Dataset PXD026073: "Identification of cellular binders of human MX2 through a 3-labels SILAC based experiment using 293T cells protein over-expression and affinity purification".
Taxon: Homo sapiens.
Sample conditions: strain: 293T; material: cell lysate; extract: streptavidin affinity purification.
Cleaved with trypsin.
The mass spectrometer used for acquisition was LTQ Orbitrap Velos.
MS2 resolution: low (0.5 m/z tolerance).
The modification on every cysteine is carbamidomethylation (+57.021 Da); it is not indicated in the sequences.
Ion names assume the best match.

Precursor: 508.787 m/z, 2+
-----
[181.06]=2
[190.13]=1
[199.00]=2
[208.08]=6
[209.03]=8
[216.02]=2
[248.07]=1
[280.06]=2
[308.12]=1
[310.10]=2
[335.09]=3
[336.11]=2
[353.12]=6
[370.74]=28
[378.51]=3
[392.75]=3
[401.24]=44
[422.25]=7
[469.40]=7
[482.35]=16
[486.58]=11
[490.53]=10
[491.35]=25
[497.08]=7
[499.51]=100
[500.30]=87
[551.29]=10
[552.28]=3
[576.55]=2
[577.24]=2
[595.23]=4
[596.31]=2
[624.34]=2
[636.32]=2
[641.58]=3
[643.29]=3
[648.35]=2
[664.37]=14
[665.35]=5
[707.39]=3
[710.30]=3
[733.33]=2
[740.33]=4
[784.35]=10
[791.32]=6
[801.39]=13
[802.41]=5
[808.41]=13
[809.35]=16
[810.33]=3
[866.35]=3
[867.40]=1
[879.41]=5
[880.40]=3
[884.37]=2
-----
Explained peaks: {"y2 +GK(+4)": 208.08, "y4 +TL": 422.25, "y5 +E": 551.29, "y6 +I": 664.37, "y7 +H": 801.39, "y7^2": 401.24, "b2 +TN": 216.02, "b3 +H": 353.12, "b5 +IE": 595.23, "b7 +TL": 809.35, "b8 +G": 866.35, "y2-H2O": 190.13, "y7-NH3": 784.35, "b2-NH3": 199.00, "b3-H2O": 335.09, "b5-H2O": 577.24, "b7-H2O": 791.32, "precursor-H2O^2": 499.51, "y5 iso1": 552.28, "b5 iso1": 596.31, "y6 iso1": 665.35, "y7 iso1": 802.41, "b7 iso1": 810.33, "b8 iso1": 867.40}
Interpretation: TNHIETLGK(+4) - confident, 99%
Formula: C43H69[2H]4N13O15
Calculated monoisotopic mass: 1015.5600 Da
Matched intensity: 51%
Backbone bonds with an ion: 6 of 8
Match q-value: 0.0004
From protein: General transcription factor 3C polypeptide 1 (GTF3C1, Q12789)
Precursor neutral mass: 1015.559 Da
Order taken from the database: T1-N2, T6-L7